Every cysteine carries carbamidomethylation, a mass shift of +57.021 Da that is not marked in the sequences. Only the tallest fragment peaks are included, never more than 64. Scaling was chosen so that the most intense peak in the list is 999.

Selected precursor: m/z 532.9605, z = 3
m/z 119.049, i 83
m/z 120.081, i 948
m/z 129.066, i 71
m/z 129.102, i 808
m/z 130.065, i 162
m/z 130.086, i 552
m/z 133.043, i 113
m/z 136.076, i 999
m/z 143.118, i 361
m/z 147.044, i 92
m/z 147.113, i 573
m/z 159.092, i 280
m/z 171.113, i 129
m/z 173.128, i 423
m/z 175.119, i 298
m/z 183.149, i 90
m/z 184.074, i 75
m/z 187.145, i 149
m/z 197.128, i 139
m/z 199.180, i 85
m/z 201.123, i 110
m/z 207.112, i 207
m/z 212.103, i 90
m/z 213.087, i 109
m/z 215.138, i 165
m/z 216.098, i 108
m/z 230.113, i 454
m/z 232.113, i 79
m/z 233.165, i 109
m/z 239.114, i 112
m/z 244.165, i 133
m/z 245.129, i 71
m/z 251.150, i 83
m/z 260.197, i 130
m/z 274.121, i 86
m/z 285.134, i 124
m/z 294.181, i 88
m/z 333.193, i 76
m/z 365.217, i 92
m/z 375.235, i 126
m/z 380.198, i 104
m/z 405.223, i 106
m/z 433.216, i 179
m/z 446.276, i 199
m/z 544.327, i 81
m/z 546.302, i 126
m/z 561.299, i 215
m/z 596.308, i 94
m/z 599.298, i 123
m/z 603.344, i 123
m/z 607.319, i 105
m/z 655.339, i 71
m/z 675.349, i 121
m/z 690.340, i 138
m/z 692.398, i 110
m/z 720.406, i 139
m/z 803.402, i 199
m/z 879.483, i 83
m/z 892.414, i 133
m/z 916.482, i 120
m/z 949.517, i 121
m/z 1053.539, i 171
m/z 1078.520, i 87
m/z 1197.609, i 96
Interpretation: [Gln->pyro-Glu]-QIAHLEQLHHFLK [firm]
Matched intensity: 37% | Bond coverage: 8 of 12 | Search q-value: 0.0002
Identified fragments: y1 at 147.113; y2 at 260.197; y4 at 544.327; b4 at 433.216; b5 at 546.302; b6 at 675.349; b7 at 803.402; b8 at 916.482; b9 at 1053.539; y1-H2O at 129.102; y1-NH3 at 130.086; b2-H2O at 207.112; a2 at 197.128; a4 at 405.223; imm F at 120.081
Likely interfering peptide: GLLTHTTWEDALSR/3 at m/z 533.94, with b2 at 171.113; y1 at 175.119; y3 at 375.235; y5 at 561.299; y6 at 690.340; y9 at 1078.520

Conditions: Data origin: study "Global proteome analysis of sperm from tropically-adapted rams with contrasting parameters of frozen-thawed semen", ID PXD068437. The sample is from Ovis aries. Experimental condition: strain: hair sheep. Cleavage enzyme: trypsin. Mass spectrometer used: Q Exactive Plus.